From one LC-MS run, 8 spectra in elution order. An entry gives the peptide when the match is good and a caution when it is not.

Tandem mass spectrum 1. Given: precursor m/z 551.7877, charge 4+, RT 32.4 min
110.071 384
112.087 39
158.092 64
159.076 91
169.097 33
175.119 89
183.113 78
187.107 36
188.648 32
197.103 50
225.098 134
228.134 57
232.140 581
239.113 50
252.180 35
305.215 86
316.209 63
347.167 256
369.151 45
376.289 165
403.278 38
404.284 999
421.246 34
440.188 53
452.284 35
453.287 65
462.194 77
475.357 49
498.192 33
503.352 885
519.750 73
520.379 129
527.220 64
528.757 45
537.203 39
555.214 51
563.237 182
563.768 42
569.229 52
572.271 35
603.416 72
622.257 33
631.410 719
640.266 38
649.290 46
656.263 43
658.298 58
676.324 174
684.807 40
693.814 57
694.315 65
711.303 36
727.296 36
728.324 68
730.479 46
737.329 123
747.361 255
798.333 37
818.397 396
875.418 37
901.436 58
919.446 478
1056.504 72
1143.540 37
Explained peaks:
| m/z | ion |
|---|---|
| 110.071 | imm(H) |
| 112.087 | imm(R-NH3) |
| 158.092 | y1-NH3 |
| 159.076 | int SA |
| 169.097 | int VS-H2O |
| 175.119 | y1 |
| 187.107 | int VS |
| 197.103 | int SH-CO |
| 225.098 | int SH |
| 228.134 | int VQ |
| 232.140 | y2 |
| 239.113 | int HT |
| 305.215 | whole tag |
| 347.167 | y3 |
| 376.289 | a1 |
| 404.284 | b1 |
| 462.194 | y4 |
| 475.357 | a2 |
| 503.352 | b2 |
| 519.750 | y10-H2O++ |
| 528.757 | y10++ |
| 563.237 | y5 |
| 572.271 | y11++ |
| 603.416 | a3 |
| 631.410 | b3 |
| 649.290 | y13-H2O++ |
| 658.298 | y13++ |
| 676.324 | y6 |
| 684.807 | y14-H2O++ |
| 693.814 | y14++ |
| 694.315 | y14++ isotope |
| 728.324 | y15-H2O++ |
| 730.479 | b4 |
| 737.329 | y15++ |
| 747.361 | y7 |
| 818.397 | y8 |
| 901.436 | y9-H2O |
| 919.446 | y9 |
| 1056.504 | y10 |
| 1143.540 | y11 |
Top candidate: (tmtpro)-VVQVSAGDSHTAALTDDGR as its M+1 isotope (99%)
Taxon: Homo sapiens

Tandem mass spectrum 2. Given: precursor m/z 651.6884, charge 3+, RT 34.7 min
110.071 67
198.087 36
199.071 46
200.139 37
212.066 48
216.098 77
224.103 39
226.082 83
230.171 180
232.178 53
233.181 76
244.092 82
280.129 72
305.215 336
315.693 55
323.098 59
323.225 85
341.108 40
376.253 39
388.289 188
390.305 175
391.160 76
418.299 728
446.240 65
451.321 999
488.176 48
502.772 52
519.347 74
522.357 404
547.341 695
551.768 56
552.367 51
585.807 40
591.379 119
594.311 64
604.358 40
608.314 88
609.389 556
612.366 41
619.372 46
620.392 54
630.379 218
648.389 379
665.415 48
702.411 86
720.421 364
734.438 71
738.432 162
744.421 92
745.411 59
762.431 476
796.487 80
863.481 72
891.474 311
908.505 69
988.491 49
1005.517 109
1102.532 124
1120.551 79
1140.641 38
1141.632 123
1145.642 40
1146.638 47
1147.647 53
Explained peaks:
| m/z | ion |
|---|---|
| 198.087 | int TN-H2O |
| 212.066 | int NN(-nh3) |
| 216.098 | int TN |
| 226.082 | int NE-H2O |
| 244.092 | int NE |
| 305.215 | whole tag |
| 323.098 | int ENN(-nh3)-H2O |
| 341.108 | int ENN(-nh3) |
| 390.305 | a1 |
| 418.299 | b1 |
| 451.321 | y1 |
| 519.347 | a2 |
| 522.357 | y2 |
| 547.341 | b2 |
| 591.379 | y3-H2O |
| 609.389 | y3 |
| 620.392 | a3 |
| 630.379 | b3-H2O |
| 648.389 | b3 |
| 720.421 | y4-H2O |
| 734.438 | a4 |
| 738.432 | y4 |
| 744.421 | b4-H2O |
| 745.411 | b4-NH3 |
| 762.431 | b4 |
| 863.481 | a5 |
| 891.474 | b5 |
| 988.491 | b6-NH3 |
| 1005.517 | b6 |
| 1102.532 | b7 |
Top candidate: (tmtpro)-IETNENN(-nh3)LESAK(tmtpro) (50%) / (tmtpro)-IETNEN(-nh3)NLESAK(tmtpro) (25%) / another sequence or form (25%)

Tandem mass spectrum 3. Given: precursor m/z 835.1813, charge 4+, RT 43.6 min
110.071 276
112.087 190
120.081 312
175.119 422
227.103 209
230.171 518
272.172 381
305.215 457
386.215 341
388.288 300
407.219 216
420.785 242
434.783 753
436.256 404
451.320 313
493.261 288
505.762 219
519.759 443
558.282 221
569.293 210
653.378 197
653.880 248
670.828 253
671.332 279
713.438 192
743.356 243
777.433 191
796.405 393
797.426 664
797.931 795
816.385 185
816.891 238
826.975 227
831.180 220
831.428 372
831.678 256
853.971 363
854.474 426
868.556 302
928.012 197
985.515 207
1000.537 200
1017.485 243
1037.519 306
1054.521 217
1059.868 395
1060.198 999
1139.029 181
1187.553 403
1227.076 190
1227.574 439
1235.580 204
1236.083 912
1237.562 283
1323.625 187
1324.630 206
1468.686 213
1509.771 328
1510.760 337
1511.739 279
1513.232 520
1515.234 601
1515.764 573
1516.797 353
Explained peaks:
| m/z | ion |
|---|---|
| 112.087 | imm(R-NH3) |
| 120.081 | imm(F) |
| 175.119 | y1 |
| 305.215 | whole tag |
| 386.215 | y3 |
| 407.219 | y7++ |
| 434.783 | b2++ |
| 436.256 | b1 |
| 493.261 | y9++ |
| 653.378 | b7++ |
| 653.880 | b7++ isotope |
| 670.828 | y12++ |
| 671.332 | y12++ isotope |
| 796.405 | y7-NH3 |
| 797.426 | b10++ |
| 797.931 | b10++ isotope |
| 816.385 | y15++ |
| 816.891 | y15++ isotope |
| 853.971 | b11++ |
| 854.474 | b11++ isotope |
| 868.556 | b2 |
| 985.515 | y9 |
| 1227.076 | y24-NH3++ |
| 1227.574 | y24-NH3++ isotope |
| 1235.580 | y24++ |
| 1323.625 | y12-NH3 |
| 1324.630 | y12-NH3 isotope |
Top candidate: (tmtpro)-MK(tmtpro)PPGGESSNLFGSPEEATPSSRPNR (90%)
Precursor mass error: -1.7 ppm
Taxon: Homo sapiens

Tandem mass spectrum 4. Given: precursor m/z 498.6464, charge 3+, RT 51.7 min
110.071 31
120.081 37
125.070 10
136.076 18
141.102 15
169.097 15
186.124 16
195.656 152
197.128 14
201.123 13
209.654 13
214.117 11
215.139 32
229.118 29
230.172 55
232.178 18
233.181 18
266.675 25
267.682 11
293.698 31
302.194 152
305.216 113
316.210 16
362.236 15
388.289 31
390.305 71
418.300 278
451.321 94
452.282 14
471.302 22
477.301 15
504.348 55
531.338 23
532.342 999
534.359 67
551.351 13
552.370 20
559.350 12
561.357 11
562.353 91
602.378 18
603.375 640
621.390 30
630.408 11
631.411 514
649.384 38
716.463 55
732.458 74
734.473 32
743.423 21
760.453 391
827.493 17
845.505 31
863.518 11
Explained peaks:
| m/z | ion |
|---|---|
| 186.124 | int NV-CO |
| 201.123 | int LS |
| 214.117 | int NV |
| 229.118 | int VE |
| 267.682 | y2++ |
| 302.194 | y3-H2O++ |
| 305.216 | whole tag |
| 390.305 | a1 |
| 418.300 | b1 |
| 451.321 | y1 |
| 504.348 | a2 |
| 532.342 | b2 |
| 534.359 | y2 |
| 603.375 | y3-H2O |
| 621.390 | y3 |
| 631.411 | b3 |
| 716.463 | y4-H2O |
| 732.458 | a4 |
| 734.473 | y4 |
| 743.423 | b4-NH3 |
| 760.453 | b4 |
| 845.505 | y5-H2O |
| 863.518 | y5 |
Top candidate: (tmtpro)-INVELST(-h2o)K(tmtpro) (65%) / (tmtpro)-INVELS(-h2o)TK(tmtpro) (25%)
Taxon: Homo sapiens

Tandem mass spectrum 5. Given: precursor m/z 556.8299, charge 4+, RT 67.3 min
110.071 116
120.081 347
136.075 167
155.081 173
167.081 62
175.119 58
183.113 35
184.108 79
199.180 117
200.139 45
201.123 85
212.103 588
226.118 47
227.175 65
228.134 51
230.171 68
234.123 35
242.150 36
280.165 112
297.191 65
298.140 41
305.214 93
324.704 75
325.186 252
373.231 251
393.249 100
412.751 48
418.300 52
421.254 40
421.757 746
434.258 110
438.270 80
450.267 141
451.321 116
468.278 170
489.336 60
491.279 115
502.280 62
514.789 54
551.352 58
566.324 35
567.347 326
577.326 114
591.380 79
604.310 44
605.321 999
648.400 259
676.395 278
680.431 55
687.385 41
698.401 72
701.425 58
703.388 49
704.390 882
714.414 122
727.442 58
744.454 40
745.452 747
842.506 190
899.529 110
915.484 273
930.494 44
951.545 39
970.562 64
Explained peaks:
| m/z | ion |
|---|---|
| 155.081 | int GP |
| 184.108 | int PN-CO |
| 199.180 | int II-CO |
| 200.139 | int NI-CO |
| 212.103 | int PN |
| 226.118 | int AGP |
| 227.175 | int II |
| 228.134 | int NI |
| 242.150 | int IAG |
| 305.214 | whole tag |
| 324.704 | y4++ |
| 325.186 | int PNI |
| 373.231 | y5++ |
| 412.751 | y6-H2O++ |
| 421.757 | y6++ |
| 434.258 | b1 |
| 438.270 | int PNII |
| 450.267 | y7++ |
| 451.321 | y1 |
| 491.279 | b2 |
| 551.352 | int PNIII |
| 577.326 | a3 |
| 591.380 | y3 |
| 605.321 | b3 |
| 648.400 | y4 |
| 676.395 | a4 |
| 704.390 | b4 |
| 727.442 | y5-H2O |
| 745.452 | y5 |
| 842.506 | y6 |
| 899.529 | y7 |
| 915.484 | b6 |
| 970.562 | y8 |
Top candidate: (tmtpro)-EGNVPNIIIAGPPGT(-h2o)GK(tmtpro) (85%) / another sequence or form (15%)
Precursor mass error: +1.5 ppm
Taxon: Homo sapiens

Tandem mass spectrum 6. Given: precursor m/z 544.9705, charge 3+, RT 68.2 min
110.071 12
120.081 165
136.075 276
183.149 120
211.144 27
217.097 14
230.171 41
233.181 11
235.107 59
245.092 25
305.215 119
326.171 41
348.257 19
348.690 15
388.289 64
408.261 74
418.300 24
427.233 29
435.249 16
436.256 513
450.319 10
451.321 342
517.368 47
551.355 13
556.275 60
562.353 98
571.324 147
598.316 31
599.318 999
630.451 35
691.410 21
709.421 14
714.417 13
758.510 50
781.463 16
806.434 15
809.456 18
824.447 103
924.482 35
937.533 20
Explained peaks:
| m/z | ion |
|---|---|
| 120.081 | imm(F) |
| 136.075 | imm(Y) |
| 183.149 | int PI-CO |
| 211.144 | int PI |
| 305.215 | whole tag |
| 326.171 | int PID |
| 408.261 | a1 |
| 436.256 | b1 |
| 451.321 | y1 |
| 562.353 | y2 |
| 571.324 | a2 |
| 599.318 | b2 |
| 691.410 | y3-H2O |
| 709.421 | y3 |
| 781.463 | a4 |
| 806.434 | y4-H2O |
| 809.456 | b4 |
| 824.447 | y4 |
| 924.482 | b5 |
| 937.533 | y5 |
Top candidate: (tmtpro)-MYPIDFE(-h2o)K(tmtpro) (90%)
Precursor mass error: +1.1 ppm
Taxon: Homo sapiens

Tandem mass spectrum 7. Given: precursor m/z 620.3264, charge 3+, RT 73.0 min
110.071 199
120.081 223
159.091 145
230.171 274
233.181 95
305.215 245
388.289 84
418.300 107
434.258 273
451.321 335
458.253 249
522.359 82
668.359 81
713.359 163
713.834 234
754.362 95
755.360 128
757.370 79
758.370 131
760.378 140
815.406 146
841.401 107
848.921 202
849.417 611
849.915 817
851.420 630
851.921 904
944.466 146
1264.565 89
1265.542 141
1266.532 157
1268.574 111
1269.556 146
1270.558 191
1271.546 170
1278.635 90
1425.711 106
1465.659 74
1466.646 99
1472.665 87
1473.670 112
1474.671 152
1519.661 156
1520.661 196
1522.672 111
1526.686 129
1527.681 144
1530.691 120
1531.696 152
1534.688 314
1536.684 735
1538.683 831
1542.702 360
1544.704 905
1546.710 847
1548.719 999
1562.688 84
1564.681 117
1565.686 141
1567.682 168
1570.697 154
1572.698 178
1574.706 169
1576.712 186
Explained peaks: none
Top candidate: none found

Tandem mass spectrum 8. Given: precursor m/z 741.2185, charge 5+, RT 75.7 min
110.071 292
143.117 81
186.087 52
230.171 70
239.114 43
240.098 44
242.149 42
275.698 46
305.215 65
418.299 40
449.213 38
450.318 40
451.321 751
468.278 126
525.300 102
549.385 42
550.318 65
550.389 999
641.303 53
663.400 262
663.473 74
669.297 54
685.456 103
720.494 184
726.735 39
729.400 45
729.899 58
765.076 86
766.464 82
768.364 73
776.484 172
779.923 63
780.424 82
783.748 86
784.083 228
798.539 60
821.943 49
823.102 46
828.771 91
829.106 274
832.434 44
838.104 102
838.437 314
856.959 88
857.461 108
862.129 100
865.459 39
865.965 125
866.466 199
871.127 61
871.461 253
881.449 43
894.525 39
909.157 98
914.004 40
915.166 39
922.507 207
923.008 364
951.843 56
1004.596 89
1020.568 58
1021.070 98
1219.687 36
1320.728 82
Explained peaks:
| m/z | ion |
|---|---|
| 110.071 | imm(H) |
| 186.087 | int QG |
| 239.114 | int TH |
| 242.149 | int LQ |
| 275.698 | y2++ |
| 305.215 | whole tag |
| 449.213 | int PVHD |
| 451.321 | y1 |
| 550.318 | b3 |
| 550.389 | y2 |
| 663.400 | b4 |
| 663.473 | y3 |
| 669.297 | int PVHDGY |
| 720.494 | y4 |
| 729.400 | b12++ |
| 729.899 | b12++ isotope |
| 776.484 | b5 |
| 779.923 | b13++ |
| 780.424 | b13++ isotope |
| 783.748 | b21+++ |
| 784.083 | b21+++ isotope |
| 838.104 | b22+++ |
| 838.437 | b22+++ isotope |
| 856.959 | b15-H2O++ |
| 857.461 | b15-H2O++ isotope |
| 865.965 | b15++ |
| 866.466 | b15++ isotope |
| 871.127 | b23+++ |
| 871.461 | b23+++ isotope |
| 922.507 | b16++ |
| 923.008 | b16++ isotope |
| 1004.596 | b7 |
| 1020.568 | b18++ |
| 1021.070 | b18++ isotope |
| 1219.687 | b10 |
| 1320.728 | b11 |
Top candidate: (tmtpro)-STGLILDSGATHTTAIPVHDGYVLQQGIVK(tmtpro) as its M+2 isotope (98%)
Taxon: Homo sapiens

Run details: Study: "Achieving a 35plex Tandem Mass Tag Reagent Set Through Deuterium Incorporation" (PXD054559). Taxonomy: Homo sapiens. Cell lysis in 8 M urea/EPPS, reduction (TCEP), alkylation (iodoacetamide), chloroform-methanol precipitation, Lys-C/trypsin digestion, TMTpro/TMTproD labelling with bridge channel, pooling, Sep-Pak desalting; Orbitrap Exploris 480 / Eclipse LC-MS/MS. Recorded for this sample: material: cells. For digestion, trypsin was used. Precursors were fragmented using HCD.